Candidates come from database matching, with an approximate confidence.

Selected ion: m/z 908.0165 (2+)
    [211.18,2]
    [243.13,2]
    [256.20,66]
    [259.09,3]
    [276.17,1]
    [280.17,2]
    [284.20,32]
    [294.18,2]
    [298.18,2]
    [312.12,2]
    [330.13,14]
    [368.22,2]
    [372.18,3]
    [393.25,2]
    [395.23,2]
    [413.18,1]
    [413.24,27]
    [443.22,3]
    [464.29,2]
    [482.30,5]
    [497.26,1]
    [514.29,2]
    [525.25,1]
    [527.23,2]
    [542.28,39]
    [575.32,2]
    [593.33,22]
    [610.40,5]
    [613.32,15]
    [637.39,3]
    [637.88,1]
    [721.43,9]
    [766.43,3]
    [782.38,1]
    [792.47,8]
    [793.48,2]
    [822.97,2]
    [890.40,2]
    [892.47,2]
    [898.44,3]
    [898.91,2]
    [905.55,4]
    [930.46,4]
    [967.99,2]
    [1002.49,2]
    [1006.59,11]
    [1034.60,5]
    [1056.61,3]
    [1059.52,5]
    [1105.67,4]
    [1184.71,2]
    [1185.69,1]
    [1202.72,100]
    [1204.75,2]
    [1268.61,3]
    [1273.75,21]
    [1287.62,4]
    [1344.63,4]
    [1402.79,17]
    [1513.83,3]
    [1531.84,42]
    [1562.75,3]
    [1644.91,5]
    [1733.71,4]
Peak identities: 294.18 y2, 395.23 y3, 593.33 y5, 721.43 y6, 792.47 y7, 905.55 y8, 1006.59 y9, 1105.67 y10, 1202.72 y11, 1273.75 y12, 1402.79 y13, 1531.84 y14, 766.43 y14++, 1644.91 y15, 822.97 y15++, 284.20 b2, 413.24 b3, 542.28 b4, 613.32 b5, 575.32 y5-H2O, 1184.71 y11-H2O, 1185.69 y11-NH3, 1513.83 y14-H2O, 892.47 b8-H2O, 256.20 a2, 243.13 internal IE, 259.09 internal EE, 280.17 internal PVT-H2O, 298.18 internal PVT, 312.12 internal EEA-H2O, 330.13 internal EEA, 372.18 internal IEE, 443.22 internal IEEA, 482.30 internal PVTIA, 610.40 internal PVTIAK
Putative peptide: (+57.02)-IIEEAPVTIAKPTTFK
Estimated probability: 0.85
Lower-ranked matches: none
Modified residues: carbamidomethylation on the N-terminus
Molecular formula: C84H139N19O25
Monoisotopic mass: 1814.0190 Da
Precursor mass error: -0.3 ppm
Matched intensity: 87%
Backbone bonds with an ion: 13 of 15
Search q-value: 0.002
Source protein: Biotin carboxylase (SMACR_09567, A0A8S8ZG96)
Protein's organism: Sordaria macrospora

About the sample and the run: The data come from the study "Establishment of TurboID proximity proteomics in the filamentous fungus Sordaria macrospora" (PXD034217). This one is from Sordaria macrospora. Conditions of this sample: material: mycelium; medium: Sordaria Westergaard's medium with 50 nM biotin and 40 mg/L arginine; time: 4 days growth; treatment: biotin boost 10 µM, 30 min; extract: biotin affinity purification (Strep-Tactin). Digestion was done with trypsin. Instrument | Q Exactive HF. Peaks come from MaxQuant's processed lists, in which most multiply charged fragments are given as 1+.